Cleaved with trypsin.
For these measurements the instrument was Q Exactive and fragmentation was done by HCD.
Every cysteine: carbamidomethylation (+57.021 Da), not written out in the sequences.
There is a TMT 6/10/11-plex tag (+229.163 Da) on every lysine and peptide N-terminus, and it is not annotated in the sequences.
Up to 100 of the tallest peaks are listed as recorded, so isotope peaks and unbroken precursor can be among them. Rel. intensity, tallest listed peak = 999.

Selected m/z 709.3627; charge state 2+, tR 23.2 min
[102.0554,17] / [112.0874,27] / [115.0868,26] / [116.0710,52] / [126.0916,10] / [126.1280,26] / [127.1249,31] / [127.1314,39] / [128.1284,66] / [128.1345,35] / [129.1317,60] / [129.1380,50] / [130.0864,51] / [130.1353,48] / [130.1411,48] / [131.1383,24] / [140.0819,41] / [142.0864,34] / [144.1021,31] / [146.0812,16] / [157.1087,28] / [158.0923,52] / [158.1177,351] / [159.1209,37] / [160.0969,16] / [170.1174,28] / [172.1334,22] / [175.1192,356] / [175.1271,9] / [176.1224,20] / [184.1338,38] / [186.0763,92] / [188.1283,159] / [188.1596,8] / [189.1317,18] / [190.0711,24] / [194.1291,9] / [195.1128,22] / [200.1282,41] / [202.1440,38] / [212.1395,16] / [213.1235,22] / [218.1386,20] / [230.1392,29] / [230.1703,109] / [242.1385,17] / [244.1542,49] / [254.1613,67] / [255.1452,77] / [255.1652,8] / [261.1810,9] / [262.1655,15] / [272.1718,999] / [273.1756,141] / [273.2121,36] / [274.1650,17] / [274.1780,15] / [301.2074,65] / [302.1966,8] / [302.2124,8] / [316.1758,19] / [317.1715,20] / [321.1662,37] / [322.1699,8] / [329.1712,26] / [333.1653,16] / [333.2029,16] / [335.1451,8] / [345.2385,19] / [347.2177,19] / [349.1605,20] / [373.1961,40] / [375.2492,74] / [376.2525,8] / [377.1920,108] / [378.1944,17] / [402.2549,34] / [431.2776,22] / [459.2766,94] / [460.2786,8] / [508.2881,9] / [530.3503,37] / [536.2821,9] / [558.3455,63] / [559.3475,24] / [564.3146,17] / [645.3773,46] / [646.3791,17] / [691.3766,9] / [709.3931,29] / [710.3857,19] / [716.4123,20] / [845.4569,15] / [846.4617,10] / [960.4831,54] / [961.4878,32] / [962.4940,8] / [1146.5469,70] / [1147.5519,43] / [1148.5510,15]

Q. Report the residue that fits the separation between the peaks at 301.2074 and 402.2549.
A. The gap is 101.0475, which matches threonine (T), residue mass 101.0477.

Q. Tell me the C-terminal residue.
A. R, arginine.

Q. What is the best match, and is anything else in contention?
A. ATGVSAEDADPR
Confidence in the match: very strong, 99%
Alternatives: none

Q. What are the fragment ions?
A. 102.06 = E immonium | 112.09 = R-NH3 immonium | 126.13 = reporter | 127.12 = reporter | 127.13 = reporter | 128.13 = reporter | 128.13 = reporter | 129.13 = reporter | 129.14 = reporter | 130.14 = reporter | 130.14 = reporter | 131.14 = reporter | 157.11 = y1-H2O | 158.09 = y1-NH3 | 175.12 = y1 | 176.12 = y1 M+1 | 230.17 = cleaved tag | 254.16 = y2-H2O | 255.15 = y2-NH3 | 255.17 = y2-H2O M+1 | 272.17 = y2 | 273.18 = y2 M+1 | 273.21 = a1 | 274.18 = y2 M+2 | 301.21 = b1 | 302.21 = b1 M+1 | 402.25 = b2 | 431.28 = a3 | 459.28 = b3 | 460.28 = b3 M+1 | 530.35 = a4 | 558.35 = b4 | 559.35 = b4 M+1 | 645.38 = b5 | 646.38 = b5 M+1 | 716.41 = b6 | 845.46 = b7 | 846.46 = b7 M+1 | 960.48 = b8 | 961.49 = b8 M+1 | 962.49 = b8 M+2 | 1146.55 = b10 | 1147.55 = b10 M+1 | 1148.55 = b10 M+2

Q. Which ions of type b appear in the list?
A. b1, b2, b3, b4, b5, b6, b7, b8 and b10.

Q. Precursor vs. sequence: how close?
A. The m/z calculates to 709.3597, so the error is +4.3 ppm.

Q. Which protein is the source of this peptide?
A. Oxidation resistance protein 1 (Oxr1, Q4KMM3), residues 304 to 315.